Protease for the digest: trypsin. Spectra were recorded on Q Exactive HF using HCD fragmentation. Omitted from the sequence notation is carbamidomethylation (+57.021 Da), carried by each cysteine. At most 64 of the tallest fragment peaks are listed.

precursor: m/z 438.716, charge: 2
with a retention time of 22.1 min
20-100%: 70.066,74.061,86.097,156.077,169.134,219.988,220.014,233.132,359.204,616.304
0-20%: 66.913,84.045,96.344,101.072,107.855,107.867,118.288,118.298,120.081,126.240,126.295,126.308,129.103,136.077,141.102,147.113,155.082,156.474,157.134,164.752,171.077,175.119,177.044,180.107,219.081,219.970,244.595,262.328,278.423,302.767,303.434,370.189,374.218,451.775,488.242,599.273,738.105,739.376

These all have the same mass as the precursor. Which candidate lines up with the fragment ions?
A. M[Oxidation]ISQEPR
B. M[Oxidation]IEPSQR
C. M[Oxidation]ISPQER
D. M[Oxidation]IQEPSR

Candidate D: M[Oxidation]IQEPSR.

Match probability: 0.95
Interpreted peaks: [(86.097, "imm(L/I)"), (233.132, "a2"), (616.304, "y5"), (359.204, "y3"), (70.066, "imm(P)"), (175.119, "y1"), (488.242, "y4"), (84.045, "imm(E-18)"), (599.273, "y5-17"), (101.072, "imm(Q)")]